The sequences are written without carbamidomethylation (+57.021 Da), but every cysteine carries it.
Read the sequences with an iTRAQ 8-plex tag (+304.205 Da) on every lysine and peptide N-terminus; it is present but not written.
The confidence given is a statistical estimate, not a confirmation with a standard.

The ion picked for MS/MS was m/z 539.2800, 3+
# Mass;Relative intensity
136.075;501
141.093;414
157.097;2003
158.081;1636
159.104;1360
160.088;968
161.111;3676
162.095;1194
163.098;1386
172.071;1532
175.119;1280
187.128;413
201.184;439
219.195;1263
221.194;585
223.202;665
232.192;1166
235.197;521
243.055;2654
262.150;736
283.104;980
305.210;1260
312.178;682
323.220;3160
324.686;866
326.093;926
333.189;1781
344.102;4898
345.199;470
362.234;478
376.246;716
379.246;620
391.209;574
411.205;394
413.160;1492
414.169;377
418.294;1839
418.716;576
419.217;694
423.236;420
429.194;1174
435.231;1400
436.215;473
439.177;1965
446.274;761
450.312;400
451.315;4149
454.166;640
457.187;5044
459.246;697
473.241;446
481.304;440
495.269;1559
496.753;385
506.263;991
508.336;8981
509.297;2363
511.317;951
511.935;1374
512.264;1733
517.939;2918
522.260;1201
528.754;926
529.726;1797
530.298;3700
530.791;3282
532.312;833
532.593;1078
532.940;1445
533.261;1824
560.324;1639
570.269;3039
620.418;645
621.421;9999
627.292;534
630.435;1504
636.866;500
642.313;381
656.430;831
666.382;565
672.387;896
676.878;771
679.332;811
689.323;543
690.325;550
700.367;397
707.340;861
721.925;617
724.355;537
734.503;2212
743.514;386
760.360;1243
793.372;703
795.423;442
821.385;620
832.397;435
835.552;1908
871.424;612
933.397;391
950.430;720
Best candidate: LTM[Oxidation]ENM[Oxidation]NLASR - good
Modified residues: oxidation on M3 and oxidation on M6 | Elemental formula: C58[13C]7H114N19[15N]O23S2 | Backbone bonds with an ion: 9 of 10 | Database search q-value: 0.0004 | Protein: Uncharacterized protein (PHATRDRAFT_48813, B7G8G7) | Residues: 93-103 | Neutral mass: 1614.818 Da
Assigned peaks:
  175.12 y1
  262.15 y2
  333.19 y3
  446.27 y4
  560.32 y5
  707.34 y6
  821.39 y7
  411.21 y7^2
  950.43 y8
  418.29 b1
  666.38 b3
  795.42 b4
  690.33 y6-NH3
  933.40 y8-NH3
  517.94 parent-CH4SO^3
  533.26 parent-H2O^3
  305.21 whole tag

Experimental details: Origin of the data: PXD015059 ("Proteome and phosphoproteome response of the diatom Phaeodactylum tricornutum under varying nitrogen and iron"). The sample was obtained from Phaeodactylum tricornutum. Sample conditions: material: cells. The digest was prepared with trypsin. Instrument = LTQ Orbitrap Velos.